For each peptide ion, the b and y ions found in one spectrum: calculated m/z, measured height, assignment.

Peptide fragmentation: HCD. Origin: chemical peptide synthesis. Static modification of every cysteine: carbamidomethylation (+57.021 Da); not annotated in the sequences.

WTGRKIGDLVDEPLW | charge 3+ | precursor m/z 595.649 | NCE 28
1. (205.097,100) [y_1]
2. (288.134,5) [b_2]
3. (318.181,8) [y_2]
4. (415.234,6) [y_3]
5. (457.746,1) [b_8(2+)]
6. (501.257,2) [b_4]
7. (514.288,2) [b_9(2+)]
8. (563.822,7) [b_10(2+)]
9. (621.336,36) [b_11(2+)]
10. (629.352,1) [b_5]
11. (685.857,96) [b_12(2+)]
12. (720.896,3) [y_12(2+)]
13. (734.383,43) [b_13(2+)]
14. (742.436,4) [b_6]
15. (790.925,95) [b_14(2+)]
16. (914.484,2) [b_8]
17. (1027.568,2) [b_9]
18. (1126.637,4) [b_10]
19. (1241.664,3) [b_11]
20. (1370.706,3) [b_12]

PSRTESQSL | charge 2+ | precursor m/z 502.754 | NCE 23
1. (132.102,18) [y_1]
2. (219.134,65) [y_2]
3. (329.661,4) [b_6(2+)]
4. (341.193,5) [b_3]
5. (347.193,4) [y_3]
6. (393.691,52) [b_7(2+)]
7. (434.225,3) [y_4]
8. (437.207,97) [b_8(2+)]
9. (571.283,18) [b_5]
10. (658.315,15) [b_6]
11. (786.374,100) [b_7]
12. (820.416,4) [y_7]
13. (873.406,31) [b_8]
14. (907.448,9) [y_8]

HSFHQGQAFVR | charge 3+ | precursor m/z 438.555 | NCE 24
1. (175.119,29) [y_1]
2. (225.098,20) [b_2]
3. (255.116,22) [b_4(2+)]
4. (274.187,15) [y_2]
5. (319.146,80) [b_5(2+)]
6. (347.656,55) [b_6(2+)]
7. (372.167,11) [b_3]
8. (403.219,44) [y_7(2+)]
9. (411.686,46) [b_7(2+)]
10. (421.256,21) [y_3]
11. (447.204,28) [b_8(2+)]
12. (471.749,25) [y_8(2+)]
13. (492.293,73) [y_4]
14. (509.226,67) [b_4]
15. (520.738,67) [b_9(2+)]
16. (545.283,21) [y_9(2+)]
17. (570.273,16) [b_10(2+)]
18. (588.799,71) [y_10(2+)]
19. (620.352,26) [y_5]
20. (677.373,100) [y_6]
21. (805.432,22) [y_7]

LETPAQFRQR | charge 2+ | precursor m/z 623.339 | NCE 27
1. (175.119,17) [y_1]
2. (243.134,21) [b_2]
3. (344.182,6) [b_3]
4. (451.751,21) [y_7(2+)]
5. (502.275,100) [y_8(2+)]
6. (566.797,5) [y_9(2+)]
7. (1071.558,9) [b_9]

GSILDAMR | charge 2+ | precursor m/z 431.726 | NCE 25
1. (145.061,4) [b_2]
2. (175.119,3) [y_1]
3. (258.145,11) [b_3]
4. (303.157,2) [y_5(2+)]
5. (306.159,3) [y_2]
6. (359.699,7) [y_6(2+)]
7. (371.229,3) [b_4]
8. (377.197,18) [y_3]
9. (403.215,1) [y_7(2+)]
10. (492.223,73) [y_4]
11. (605.308,100) [y_5]
12. (718.392,15) [y_6]

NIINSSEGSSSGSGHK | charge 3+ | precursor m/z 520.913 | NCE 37
1. (147.113,17) [y_1]
2. (228.134,99) [b_2]
3. (284.172,17) [y_2]
4. (286.643,8) [y_6(2+)]
5. (330.159,5) [y_7(2+)]
6. (341.193,9) [y_3]
7. (341.218,7) [b_3]
8. (402.186,5) [y_9(2+)]
9. (428.225,11) [y_4]
10. (455.261,4) [b_4]
11. (466.707,4) [y_10(2+)]
12. (485.247,34) [y_5]
13. (510.223,7) [y_11(2+)]
14. (542.293,4) [b_5]
15. (553.739,11) [y_12(2+)]
16. (572.279,41) [y_6]
17. (610.761,9) [y_13(2+)]
18. (659.311,47) [y_7]
19. (667.303,4) [y_14(2+)]
20. (746.343,30) [y_8]
21. (803.364,100) [y_9]
22. (932.407,33) [y_10]
23. (1019.439,33) [y_11]
24. (1106.471,35) [y_12]
25. (1220.514,10) [y_13]